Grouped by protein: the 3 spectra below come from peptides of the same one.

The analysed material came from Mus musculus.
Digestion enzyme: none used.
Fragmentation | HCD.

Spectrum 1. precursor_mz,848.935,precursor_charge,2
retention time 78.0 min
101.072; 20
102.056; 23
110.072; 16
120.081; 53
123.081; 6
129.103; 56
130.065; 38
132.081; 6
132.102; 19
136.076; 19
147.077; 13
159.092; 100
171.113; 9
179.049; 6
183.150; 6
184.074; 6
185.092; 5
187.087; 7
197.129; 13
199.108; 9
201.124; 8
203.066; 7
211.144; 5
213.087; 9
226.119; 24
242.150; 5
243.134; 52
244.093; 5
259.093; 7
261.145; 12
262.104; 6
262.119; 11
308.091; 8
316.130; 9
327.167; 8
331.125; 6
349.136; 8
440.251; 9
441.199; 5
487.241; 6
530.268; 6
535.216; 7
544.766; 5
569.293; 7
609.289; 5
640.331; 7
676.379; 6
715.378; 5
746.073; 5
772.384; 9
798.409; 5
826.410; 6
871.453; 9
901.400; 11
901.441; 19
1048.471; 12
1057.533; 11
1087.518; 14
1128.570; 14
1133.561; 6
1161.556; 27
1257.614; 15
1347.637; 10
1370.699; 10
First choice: TPQLEAWVREPLEE
P(correct): 99%
Matched peaks: 159.092 is imm(W), 102.056 is imm(E), 101.072 is imm(Q), 1257.614 is y10, 1128.570 is y9, 1057.533 is y8, 1370.699 is y11, 171.113 is a2, 871.453 is y7, 772.384 is y6, 440.251 is b4, 199.108 is b2, 327.167 is b3, 569.293 is b5, 640.331 is b6, 259.093 is y2-H2O, 826.410 is b7, 487.241 is y4, 798.409 is y13++
Likely interfering peptide: NDRTIEGDFLWSDGA [z=2] - 147.077 is y2, 262.104 is y3, 349.136 is y4, 535.216 is y5, 901.400 is b8, 1048.471 is b9, 1161.556 is b10, 1347.637 is b11

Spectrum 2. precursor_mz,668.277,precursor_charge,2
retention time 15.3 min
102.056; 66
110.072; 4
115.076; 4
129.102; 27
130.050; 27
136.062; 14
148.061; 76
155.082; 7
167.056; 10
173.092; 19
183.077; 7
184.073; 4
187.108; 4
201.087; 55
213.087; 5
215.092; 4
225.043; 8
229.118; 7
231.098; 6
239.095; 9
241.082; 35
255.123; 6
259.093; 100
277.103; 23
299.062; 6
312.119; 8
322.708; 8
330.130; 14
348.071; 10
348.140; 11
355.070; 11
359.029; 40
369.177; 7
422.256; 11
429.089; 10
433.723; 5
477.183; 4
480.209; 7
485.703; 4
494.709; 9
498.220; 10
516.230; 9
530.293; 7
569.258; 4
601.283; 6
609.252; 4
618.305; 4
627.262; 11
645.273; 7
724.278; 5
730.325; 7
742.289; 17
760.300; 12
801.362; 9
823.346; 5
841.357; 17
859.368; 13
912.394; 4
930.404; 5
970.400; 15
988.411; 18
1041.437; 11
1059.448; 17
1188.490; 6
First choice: EEKEEDVEAEE
P(correct): 99%
Matched peaks: 259.093 is b2, 148.061 is y1, 102.056 is a1, 201.087 is internal EA, 241.082 is b2-H2O, 130.050 is y1-H2O, 277.103 is y2, 173.092 is internal EA-CO, 988.411 is b8, 841.357 is b7-H2O, 742.289 is b6-H2O, 1059.448 is b9, 970.400 is b8-H2O, 330.130 is y3-H2O, 859.368 is b7, 760.300 is b6, 1041.437 is b9-H2O, 348.140 is y3, 627.262 is b5-H2O, 498.220 is b4-H2O, 516.230 is b4, 494.709 is b8++, 183.077 is internal EA-H2O, 645.273 is b5, 229.118 is internal VE, 369.177 is b3-H2O, 231.098 is a2, 1188.490 is b10, 477.183 is y4, 485.703 is b8-H2O++

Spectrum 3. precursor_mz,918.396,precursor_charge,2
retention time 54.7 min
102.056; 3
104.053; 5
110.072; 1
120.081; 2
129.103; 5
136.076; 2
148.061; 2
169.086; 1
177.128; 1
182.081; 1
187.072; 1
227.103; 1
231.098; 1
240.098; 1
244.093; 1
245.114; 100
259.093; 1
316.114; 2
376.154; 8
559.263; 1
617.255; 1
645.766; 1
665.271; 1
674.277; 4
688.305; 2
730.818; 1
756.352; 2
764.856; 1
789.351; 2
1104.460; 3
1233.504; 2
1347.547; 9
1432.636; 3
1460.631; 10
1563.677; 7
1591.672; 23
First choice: RSWEETEGEEGGLMPE
P(correct): 99%
Matched peaks: 245.114 is y2, 1591.672 is b14, 1460.631 is b13, 1347.547 is b12, 376.154 is y3, 1563.677 is a14, 104.053 is imm(M), 674.277 is b12++, 1104.460 is b9, 1432.636 is a13, 102.056 is imm(E), 1233.504 is b10, 688.305 is b5, 789.351 is b6, 148.061 is y1, 316.114 is internal EGE, 665.271 is b12-H2O++, 645.766 is b11++, 227.103 is y2-H2O, 187.072 is internal EG, 559.263 is b4, 617.255 is b10++, 244.093 is internal EGG, 259.093 is internal EE, 730.818 is b13++, 231.098 is internal ET

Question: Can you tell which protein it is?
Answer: Pro-thyrotropin-releasing hormone (Trh, Q62361).

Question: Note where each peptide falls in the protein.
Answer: EEKEEDVEAEE (83-93), RSWEETEGEEGGLMPE (185-200), TPQLEAWVREPLEE (243-256).

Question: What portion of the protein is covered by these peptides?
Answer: 41 of 256 residues; coverage 16%.